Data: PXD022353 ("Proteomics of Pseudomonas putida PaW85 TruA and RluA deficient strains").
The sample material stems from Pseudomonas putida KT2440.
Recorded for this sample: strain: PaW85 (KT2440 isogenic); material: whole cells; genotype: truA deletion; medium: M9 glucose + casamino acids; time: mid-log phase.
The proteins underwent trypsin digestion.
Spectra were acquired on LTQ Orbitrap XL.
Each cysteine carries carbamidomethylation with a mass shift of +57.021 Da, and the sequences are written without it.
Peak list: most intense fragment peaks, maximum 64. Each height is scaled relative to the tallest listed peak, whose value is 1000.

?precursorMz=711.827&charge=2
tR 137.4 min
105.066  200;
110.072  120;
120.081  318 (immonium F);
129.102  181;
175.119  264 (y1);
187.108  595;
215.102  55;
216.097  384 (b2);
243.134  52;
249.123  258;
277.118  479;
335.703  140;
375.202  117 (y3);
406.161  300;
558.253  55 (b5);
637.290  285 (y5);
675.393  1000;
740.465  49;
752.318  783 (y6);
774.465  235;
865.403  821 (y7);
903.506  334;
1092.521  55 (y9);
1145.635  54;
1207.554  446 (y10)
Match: SQDNLIDFDAER (99%)
Elemental formula: C59H91N17O24
Theoretical neutral mass: 1421.6423 Da
Explained intensity: 47%
Protein match: Uncharacterized protein (PP_1148, Q88NQ7)
Position in protein: 13-24
Taxon: Pseudomonas putida
Observed mass: 1421.639 Da
Order not shown by the fragments: S1-Q2, N4-L5, F8-D9, A10-E11